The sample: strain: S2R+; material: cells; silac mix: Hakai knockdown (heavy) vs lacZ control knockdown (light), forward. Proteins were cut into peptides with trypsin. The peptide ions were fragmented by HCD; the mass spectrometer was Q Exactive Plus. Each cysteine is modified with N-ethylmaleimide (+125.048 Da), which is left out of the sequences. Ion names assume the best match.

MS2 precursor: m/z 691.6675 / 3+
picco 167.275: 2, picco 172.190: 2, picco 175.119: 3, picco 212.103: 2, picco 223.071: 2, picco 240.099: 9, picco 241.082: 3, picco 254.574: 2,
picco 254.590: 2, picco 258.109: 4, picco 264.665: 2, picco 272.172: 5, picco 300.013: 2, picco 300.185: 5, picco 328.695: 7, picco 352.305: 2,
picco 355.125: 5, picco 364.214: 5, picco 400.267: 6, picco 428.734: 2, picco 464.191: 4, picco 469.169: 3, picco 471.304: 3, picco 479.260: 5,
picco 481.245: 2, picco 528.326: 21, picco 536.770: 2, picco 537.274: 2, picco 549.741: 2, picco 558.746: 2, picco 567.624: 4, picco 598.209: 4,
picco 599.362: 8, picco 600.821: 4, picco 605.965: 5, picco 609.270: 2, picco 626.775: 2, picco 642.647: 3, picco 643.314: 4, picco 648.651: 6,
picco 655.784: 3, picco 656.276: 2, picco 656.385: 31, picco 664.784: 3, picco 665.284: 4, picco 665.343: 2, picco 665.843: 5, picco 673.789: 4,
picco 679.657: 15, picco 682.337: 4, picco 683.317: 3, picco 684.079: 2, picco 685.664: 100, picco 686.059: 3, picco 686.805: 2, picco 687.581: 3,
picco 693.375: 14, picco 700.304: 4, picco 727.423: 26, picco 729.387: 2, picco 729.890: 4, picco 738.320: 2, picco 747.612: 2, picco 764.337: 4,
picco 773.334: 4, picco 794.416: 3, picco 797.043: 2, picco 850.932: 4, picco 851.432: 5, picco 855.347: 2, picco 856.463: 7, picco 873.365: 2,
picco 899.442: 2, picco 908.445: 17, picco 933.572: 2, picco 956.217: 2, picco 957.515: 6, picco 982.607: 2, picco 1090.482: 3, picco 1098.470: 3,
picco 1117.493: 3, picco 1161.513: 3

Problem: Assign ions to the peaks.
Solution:
  175.119 y1
  272.172 y2
  400.267 y3
  471.304 y4
  528.326 y5
  264.665 y5^2+
  599.362 y6
  300.185 y6^2+
  656.385 y7
  328.695 y7^2+
  727.423 y8
  364.214 y8^2+
  856.463 y9
  428.734 y9^2+
  957.515 y10
  479.260 y10^2+
  536.770 y11^2+
  600.821 y12^2+
  665.343 y13^2+
  729.387 y14^2+
  850.932 y16^2+
  567.624 y16^3+
  908.445 y17^2+
  605.965 y17^3+
  648.651 y18^3+
  258.109 b2
  873.365 b7
  558.746 b9^2+
  609.270 b10^2+
  673.789 b11^2+
  773.334 b14^2+
  899.442 y17-H2O^2+
  240.099 b2-H2O
  241.082 b2-NH3
  355.125 b3-H2O
  469.169 b4-H2O
  598.209 b5-H2O
  855.347 b7-H2O
  1098.470 b9-H2O
  549.741 b9-H2O^2+
  664.784 b11-H2O^2+
  700.304 b12-H2O^2+
  764.337 b14-H2O^2+
  685.664 parent-H2O^3+
  537.274 y11^2+ iso1
  665.284 b11-H2O^2+ iso1
  851.432 y16^2+ iso1

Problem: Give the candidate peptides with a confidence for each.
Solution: EQDNEKEKDTEAGAGAKPR
How sure: almost certain